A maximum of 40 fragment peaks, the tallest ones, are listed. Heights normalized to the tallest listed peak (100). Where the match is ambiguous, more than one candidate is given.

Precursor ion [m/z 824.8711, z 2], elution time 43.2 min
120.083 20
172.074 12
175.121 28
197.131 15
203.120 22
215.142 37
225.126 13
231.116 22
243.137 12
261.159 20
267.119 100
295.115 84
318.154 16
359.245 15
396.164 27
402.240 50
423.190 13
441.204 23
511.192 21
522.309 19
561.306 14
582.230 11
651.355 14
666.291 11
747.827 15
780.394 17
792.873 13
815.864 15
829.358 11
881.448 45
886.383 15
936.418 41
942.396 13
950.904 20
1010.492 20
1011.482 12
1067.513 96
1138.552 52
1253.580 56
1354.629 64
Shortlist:
1. M[Oxidation]FTDAGETEEYALR [99%]
Molecular formula: C70H105N17O27S
Matched intensity: 66%
Bonds covered: 11 of 13
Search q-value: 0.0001
Protein: Glycerol kinase (glpK, A0AAW9JWM7)
Neutral mass: 1647.728 Da
Stretches of unproven order: M1-F2, A12-L13
Fragment annotation:
120.083 20 imm. F
172.074 12 ?
175.121 28 y1
197.131 15 ?
203.120 22 ?
215.142 37 ?
225.126 13 ?
231.116 22 b2-CH4SO
243.137 12 ?
261.159 20 ?
267.119 100 a2
295.115 84 b2
318.154 16 ?
359.245 15 y3
396.164 27 b3
402.240 50 ?
423.190 13 ?
441.204 23 ?
511.192 21 b4
522.309 19 y4
561.306 14 ?
582.230 11 b5
651.355 14 y5
666.291 11 ?
747.827 15 ?
780.394 17 y6
792.873 13 p-CH4SO++
815.864 15 p-H2O++
829.358 11 ?
881.448 45 y7
886.383 15 ?
936.418 41 ?
942.396 13 ?
950.904 20 ?
1010.492 20 y8
1011.482 12 ?
1067.513 96 y9
1138.552 52 y10
1253.580 56 y11
1354.629 64 y12

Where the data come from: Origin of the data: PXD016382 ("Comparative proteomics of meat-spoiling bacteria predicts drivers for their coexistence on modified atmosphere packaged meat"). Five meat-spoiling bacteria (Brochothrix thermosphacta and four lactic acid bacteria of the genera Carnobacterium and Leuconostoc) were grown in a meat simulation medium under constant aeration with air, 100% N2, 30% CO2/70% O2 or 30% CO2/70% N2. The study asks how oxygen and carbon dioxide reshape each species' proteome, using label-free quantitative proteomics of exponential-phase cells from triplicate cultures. Conditions of this sample: material: bacterial cells; medium: meat simulation medium; time: exponential growth phase. enzyme=trypsin. Spectra from Q Exactive HF-X, fragmentation method HCD.